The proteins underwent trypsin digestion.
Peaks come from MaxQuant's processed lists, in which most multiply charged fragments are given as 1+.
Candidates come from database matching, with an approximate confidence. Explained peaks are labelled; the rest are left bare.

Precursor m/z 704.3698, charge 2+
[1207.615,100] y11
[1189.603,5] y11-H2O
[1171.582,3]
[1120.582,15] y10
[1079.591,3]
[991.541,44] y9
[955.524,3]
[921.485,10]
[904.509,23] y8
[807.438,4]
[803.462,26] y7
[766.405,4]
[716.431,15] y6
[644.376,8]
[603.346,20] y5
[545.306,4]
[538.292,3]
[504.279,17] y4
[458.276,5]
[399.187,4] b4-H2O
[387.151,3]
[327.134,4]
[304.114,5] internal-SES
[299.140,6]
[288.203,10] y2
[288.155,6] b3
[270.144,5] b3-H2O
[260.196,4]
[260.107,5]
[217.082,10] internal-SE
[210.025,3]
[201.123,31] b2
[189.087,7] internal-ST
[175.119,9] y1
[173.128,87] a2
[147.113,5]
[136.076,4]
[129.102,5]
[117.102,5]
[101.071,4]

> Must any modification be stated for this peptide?
Nope.

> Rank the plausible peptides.
TVSESTSLVSEIR
Confidence in the match: near certain

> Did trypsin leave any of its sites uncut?
No.